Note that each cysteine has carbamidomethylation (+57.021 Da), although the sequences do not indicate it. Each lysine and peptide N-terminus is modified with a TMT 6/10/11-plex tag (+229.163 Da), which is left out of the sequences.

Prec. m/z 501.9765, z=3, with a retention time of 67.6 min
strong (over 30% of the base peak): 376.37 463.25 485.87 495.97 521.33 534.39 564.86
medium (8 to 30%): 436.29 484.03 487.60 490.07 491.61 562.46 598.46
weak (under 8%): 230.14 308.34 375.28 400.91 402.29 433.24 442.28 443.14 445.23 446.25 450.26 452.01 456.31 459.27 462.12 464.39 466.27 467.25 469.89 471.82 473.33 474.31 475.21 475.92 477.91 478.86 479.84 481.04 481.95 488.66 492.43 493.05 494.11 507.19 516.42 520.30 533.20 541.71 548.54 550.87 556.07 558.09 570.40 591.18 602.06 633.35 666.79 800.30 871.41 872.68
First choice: QSLLEAVASK
Confidence in the match: 99%
Modifications: only the fixed ones
Calculated monoisotopic mass: 1502.9074 Da
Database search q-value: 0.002
Source protein: Trafficking protein particle complex subunit 12 (Trappc12, Q8K2L8)
Protein positions: 775-784
Organism: Mus musculus
Precursor neutral mass: 1502.908 Da
Peak identities: 376.37 y1 | 400.91 b5^2 | 436.29 b6^2 | 463.25 y2 | 464.39 y2+i | 485.87 b7^2 | 495.97 prec-18^3 | 516.42 y3-18 | 521.33 b8^2 | 534.39 y3 | 564.86 b9^2 | 633.35 y4 | 871.41 b6

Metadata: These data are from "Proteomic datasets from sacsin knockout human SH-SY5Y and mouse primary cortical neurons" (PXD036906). Species of origin: Mus musculus. The digesting enzyme was trypsin. Fragmentation was carried out by CID. Fragments were measured at unit resolution, so match them within 0.5 m/z.